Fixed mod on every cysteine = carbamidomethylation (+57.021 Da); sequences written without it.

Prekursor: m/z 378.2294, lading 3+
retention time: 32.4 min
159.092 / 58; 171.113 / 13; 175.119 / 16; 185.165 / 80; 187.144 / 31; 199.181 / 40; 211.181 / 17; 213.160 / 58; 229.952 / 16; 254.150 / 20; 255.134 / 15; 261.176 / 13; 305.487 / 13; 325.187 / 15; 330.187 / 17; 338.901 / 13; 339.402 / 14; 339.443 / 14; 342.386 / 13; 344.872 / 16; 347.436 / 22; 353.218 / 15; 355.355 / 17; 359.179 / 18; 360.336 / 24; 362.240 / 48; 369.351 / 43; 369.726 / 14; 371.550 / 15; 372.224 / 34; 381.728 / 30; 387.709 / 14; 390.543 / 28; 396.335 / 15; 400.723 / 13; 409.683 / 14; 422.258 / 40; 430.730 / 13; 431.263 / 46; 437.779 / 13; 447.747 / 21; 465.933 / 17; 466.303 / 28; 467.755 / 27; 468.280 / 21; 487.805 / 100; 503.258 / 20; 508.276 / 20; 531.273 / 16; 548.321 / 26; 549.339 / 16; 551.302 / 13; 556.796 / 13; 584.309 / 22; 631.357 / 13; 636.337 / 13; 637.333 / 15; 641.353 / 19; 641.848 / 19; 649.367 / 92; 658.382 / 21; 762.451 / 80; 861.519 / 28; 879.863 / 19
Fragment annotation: 159.092 imm(W), 185.165 internal-IV-CO, 213.160 internal-IV, 254.150 b3-H2O, 325.187 y5++, 353.218 b4-H2O, 362.240 y3, 372.224 prec-H2O+++, 381.728 y6++, 422.258 y7-H2O++, 431.263 y7++, 466.303 b5-H2O, 487.805 y8++, 503.258 internal-TWSK, 548.321 y4, 631.357 y5-H2O, 649.367 y5, 762.451 y6, 861.519 y7
Possible peptides:
* GTIVLTWSKK: 99%
Modifications: none
Intensity explained: 50%
Bonds covered: 6 of 9
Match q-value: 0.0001
Source protein: Immune mapped protein 2 N-terminal domain-containing protein (TGME49_227030, A0A125YJ56)
Order taken from the database: G1-T2, S8-K10

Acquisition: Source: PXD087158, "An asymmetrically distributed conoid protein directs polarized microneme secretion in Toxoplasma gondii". Sampled organism(s): Toxoplasma gondii ME49. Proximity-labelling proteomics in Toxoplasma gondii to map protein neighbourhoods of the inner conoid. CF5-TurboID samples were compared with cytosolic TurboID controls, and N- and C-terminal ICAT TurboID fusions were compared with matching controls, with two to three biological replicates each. Conditions of this sample: extract: streptavidin enrichment of biotinylated proteins, in-gel tryptic digest. enzyme=trypsin.